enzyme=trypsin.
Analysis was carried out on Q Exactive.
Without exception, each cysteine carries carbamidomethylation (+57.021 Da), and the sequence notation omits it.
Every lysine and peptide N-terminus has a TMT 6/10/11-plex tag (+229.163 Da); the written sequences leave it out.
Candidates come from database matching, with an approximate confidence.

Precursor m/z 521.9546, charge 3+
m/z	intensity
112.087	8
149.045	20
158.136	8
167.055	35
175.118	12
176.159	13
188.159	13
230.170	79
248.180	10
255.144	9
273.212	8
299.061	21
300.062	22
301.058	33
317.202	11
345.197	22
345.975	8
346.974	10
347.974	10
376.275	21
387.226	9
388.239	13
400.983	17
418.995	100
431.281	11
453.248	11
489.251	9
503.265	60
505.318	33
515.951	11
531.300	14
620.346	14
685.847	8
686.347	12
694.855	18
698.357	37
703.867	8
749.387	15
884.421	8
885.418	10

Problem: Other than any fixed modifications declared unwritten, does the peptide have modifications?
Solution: No, there is none to report.

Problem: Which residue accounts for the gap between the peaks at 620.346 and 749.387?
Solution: The separation is 129.041, consistent with glutamate (E) at residue mass 129.043.

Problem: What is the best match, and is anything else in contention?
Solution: SADRREDEK (almost certain, 99%)

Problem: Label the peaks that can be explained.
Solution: 112.087 [imm. R-17], 230.170 [cleaved tag], 317.202 [b1], 376.275 [y1], 388.239 [b2], 453.248 [y5(2+)], 503.265 [b3], 505.318 [y2], 515.951 [parent-18(3+)], 531.300 [y6(2+)], 620.346 [y3], 749.387 [y4]

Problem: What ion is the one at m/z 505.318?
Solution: It is y2 at m/z 505.318: the last 2 residues (EK), charge 1+.

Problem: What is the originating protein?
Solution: Sphingosine-1-phosphate phosphatase 1 (SGPP1, Q9BX95), residues 36 to 44.